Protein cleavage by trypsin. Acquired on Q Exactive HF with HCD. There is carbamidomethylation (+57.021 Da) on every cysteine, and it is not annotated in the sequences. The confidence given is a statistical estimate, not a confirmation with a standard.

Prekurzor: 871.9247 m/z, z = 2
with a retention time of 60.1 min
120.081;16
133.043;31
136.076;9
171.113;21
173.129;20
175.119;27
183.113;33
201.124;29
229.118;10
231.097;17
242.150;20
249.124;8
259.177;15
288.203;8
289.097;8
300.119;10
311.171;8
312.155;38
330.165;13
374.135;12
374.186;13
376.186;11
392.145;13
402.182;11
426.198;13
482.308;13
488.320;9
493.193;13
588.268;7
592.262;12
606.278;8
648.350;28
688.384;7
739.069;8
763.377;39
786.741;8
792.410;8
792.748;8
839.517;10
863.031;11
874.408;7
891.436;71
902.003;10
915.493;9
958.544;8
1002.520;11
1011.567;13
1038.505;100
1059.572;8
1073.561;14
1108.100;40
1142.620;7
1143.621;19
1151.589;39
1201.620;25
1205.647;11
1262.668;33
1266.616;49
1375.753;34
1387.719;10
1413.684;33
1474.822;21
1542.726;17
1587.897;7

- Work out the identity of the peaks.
  y1 175.119
y2 288.203
y4 488.320
y5 648.350
y6 763.377
y7 891.436
y8 1038.505
y9 1151.589
y10 1266.616
y11 1413.684
y12 1542.726
b2 201.124
b3 330.165
b5 592.262
y7-17 874.408
b2-18 183.113
b3-18 312.155
a2 173.129
int TE 231.097
int EFD-18 374.135
int FDL 376.186
int EFD 392.145
int TEFD 493.193
immonium F 120.081
immonium C(cam) 133.043

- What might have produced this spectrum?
  * VTEFDLFQDCSLIR (confidence 99%)
Probable co-eluting peptide: DLQSVQASLENALAER, charge 2, m/z 872.45; its peaks: b2 229.118, y8 915.493, y9 1002.520, y10 1073.561, y11 1201.620, y13 1387.719